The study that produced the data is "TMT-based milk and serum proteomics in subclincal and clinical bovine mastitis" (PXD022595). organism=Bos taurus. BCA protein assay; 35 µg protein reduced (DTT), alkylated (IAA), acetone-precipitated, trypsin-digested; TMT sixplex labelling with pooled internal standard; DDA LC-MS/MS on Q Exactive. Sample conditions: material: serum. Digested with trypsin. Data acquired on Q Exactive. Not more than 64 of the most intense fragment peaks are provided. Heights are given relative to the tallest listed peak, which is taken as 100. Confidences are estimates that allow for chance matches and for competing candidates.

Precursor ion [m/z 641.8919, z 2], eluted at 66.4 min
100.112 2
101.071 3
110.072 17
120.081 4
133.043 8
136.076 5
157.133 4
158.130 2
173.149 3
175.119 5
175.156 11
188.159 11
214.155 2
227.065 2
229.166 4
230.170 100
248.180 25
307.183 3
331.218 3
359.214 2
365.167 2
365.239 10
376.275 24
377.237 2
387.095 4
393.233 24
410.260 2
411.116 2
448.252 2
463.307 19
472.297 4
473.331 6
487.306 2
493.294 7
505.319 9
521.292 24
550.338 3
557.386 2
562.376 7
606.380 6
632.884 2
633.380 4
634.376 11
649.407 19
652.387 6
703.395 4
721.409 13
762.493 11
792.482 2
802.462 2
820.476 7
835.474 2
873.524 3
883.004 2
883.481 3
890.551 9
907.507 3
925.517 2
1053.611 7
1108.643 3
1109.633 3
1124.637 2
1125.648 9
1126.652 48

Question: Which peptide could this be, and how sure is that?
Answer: [TMT6plex]-YQLSVSK[TMT6plex]
Reliability: 0.99

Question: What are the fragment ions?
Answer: imm. Q at 101.071, imm. Y at 136.076, tag ion at 230.170, a1 at 365.239, y1 at 376.275, b1 at 393.233, y2 at 463.307, a2 at 493.294, b2 at 521.292, y3 at 562.376, a3 at 606.380, precursor-H2O^2 at 632.884, precursor-NH3^2 at 633.380, b3 at 634.376, y4 at 649.407, b4-H2O at 703.395, b4 at 721.409, y5 at 762.493, a5 at 792.482, b5-H2O at 802.462, b5 at 820.476, y6-NH3 at 873.524, y6 at 890.551, b6 at 907.507

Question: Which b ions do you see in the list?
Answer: b1, b2, b3, b4, b5 and b6.

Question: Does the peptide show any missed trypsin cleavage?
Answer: Missed cleavages: none.

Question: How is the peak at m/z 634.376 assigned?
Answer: m/z 634.376 is b3: the first 3 residues (YQL), charge 1+.

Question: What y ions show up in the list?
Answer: y1, y2, y3, y4, y5 and y6.